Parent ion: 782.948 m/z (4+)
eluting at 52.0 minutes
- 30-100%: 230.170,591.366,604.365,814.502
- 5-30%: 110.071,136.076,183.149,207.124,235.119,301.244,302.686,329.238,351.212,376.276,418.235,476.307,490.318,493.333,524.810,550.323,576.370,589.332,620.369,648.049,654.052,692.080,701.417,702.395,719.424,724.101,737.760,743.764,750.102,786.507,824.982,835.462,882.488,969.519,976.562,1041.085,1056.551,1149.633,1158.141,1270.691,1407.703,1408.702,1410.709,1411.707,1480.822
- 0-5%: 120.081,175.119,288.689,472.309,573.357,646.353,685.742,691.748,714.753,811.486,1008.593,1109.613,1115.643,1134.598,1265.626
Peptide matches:
- [+229.1629]-VFQPLPHENK[+229.1629]PLTLSSYQTNK[+229.1629]	high, 99%
Mods: a TMT 6/10/11-plex tag on the N-terminus, a TMT 6/10/11-plex tag on K10 and a TMT 6/10/11-plex tag on K21
Chemical formula: C135[13C]12H233N32[15N]3O39
Calculated mass: 3127.7639 Da
Bonds covered: 19 of 20
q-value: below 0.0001
Source protein: Cystatin-B (Cstb, Q62426)
Taxon: Mus musculus
Order not fixed by the main ion series: P11-L12
Peak assignments: 376.276 [y1], 490.318 [y2], 591.366 [y3], 719.424 [y4], 882.488 [y5], 969.519 [y6], 1056.551 [y7], 1270.691 [y9], 1480.822 [y11], 976.562 [y13++], 1041.085 [y14++], 1109.613 [y15++], 1158.141 [y16++], 329.238 [b1], 476.307 [b2], 604.365 [b3], 701.417 [b4], 814.502 [b5], 524.810 [b7++], 589.332 [b8++], 646.353 [b9++], 824.982 [b10++], 550.323 [b10+++], 620.369 [b12+++], 654.052 [b13+++], 691.748 [b14+++], 472.309 [y2-H2O], 573.357 [y3-H2O], 702.395 [y4-NH3], 351.212 [y4-H2O++], 1149.633 [y16-NH3++], 1115.643 [b16-NH3++], 301.244 [a1], 576.370 [a3], 786.507 [a5], 207.124 [int(PH-CO)], 235.119 [int(PH)], 835.462 [int(PHENK[+229.1629])], 110.071 [imm H], 120.081 [imm F], 136.076 [imm Y], 230.170 [intact tag], 692.080 [b14+++ iso1]

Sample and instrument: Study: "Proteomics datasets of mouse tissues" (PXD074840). Taxon: Mus musculus. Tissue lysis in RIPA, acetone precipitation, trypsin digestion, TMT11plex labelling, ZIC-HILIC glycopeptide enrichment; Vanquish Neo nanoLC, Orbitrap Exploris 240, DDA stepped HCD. The protein sample was treated with trypsin for digestion. Peptides were fragmented with HCD and the spectra were recorded on Orbitrap Exploris 240.